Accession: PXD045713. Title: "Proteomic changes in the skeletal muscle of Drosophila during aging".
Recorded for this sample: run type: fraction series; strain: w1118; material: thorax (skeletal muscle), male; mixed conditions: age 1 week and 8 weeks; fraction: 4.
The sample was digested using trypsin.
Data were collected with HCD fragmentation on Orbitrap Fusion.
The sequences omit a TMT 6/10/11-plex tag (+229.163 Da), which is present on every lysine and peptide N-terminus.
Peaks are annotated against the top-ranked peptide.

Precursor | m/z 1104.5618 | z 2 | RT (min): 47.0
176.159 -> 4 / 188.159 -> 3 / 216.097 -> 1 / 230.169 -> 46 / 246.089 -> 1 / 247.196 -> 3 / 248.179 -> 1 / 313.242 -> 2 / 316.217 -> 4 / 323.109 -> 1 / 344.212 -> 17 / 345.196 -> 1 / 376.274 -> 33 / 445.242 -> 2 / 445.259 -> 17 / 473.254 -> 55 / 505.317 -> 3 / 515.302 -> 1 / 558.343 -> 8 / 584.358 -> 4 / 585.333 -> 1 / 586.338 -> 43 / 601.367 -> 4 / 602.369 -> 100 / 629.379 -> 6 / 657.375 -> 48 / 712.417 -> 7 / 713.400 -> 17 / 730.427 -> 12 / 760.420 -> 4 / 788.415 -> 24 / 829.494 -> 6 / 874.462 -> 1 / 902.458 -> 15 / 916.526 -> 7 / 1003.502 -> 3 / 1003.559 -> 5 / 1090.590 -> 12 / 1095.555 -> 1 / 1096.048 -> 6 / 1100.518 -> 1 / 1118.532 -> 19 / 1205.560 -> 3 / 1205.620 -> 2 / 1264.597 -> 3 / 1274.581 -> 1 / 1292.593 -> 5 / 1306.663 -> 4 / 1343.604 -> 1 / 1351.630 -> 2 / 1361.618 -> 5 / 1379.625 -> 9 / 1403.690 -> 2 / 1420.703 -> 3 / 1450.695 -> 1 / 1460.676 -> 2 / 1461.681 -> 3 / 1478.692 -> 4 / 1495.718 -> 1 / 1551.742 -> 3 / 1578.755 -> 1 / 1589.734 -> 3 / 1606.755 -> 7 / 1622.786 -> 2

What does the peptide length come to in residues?
It has 16 residues.

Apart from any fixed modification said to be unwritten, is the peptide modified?
No, none.

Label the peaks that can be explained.
ion	m/z
y1 +K	376.274
y2 +E	505.317
y3 +P	602.369
y4 +Q	730.427
y5 +V	829.494
y6 +S	916.526
y7 +S	1003.559
y8 +S	1090.590
y9 +D	1205.620
y10 +T	1306.663
y11 +N	1420.703
y12 +M	1551.742
y13 +A	1622.786
b1 +N	344.212
b2 +E	473.254
b3 +L	586.338
b4 +A	657.375
b5 +M	788.415
b6 +N	902.458
b7 +T	1003.502
b8 +D	1118.532
b9 +S	1205.560
b10 +S	1292.593
b11 +S	1379.625
b12 +V	1478.692
b13 +Q	1606.755
y3-H2O	584.358
y4-H2O	712.417
y4-NH3	713.400
y11-NH3	1403.690
b8-H2O	1100.518
b10-H2O	1274.581
b11-H2O	1361.618
b12-H2O	1460.676
b12-NH3	1461.681
b13-NH3	1589.734
a1	316.217
a2	445.259
a3	558.343
a4	629.379
a5	760.420
a6	874.462
a10	1264.597
a11	1351.630
a12	1450.695
a13	1578.755
precursor-H2O²⁺	1095.555
precursor-NH3²⁺	1096.048
internal NT	216.097
internal MN	246.089
whole tag	230.169

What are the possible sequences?
#1 NELAMNTDSSSVQPEK: firm

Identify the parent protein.
RE23632p (Dmel\CG12746, Q8IGV3), residues 39 to 54; the same sequence is also encoded elsewhere (other genes: 1).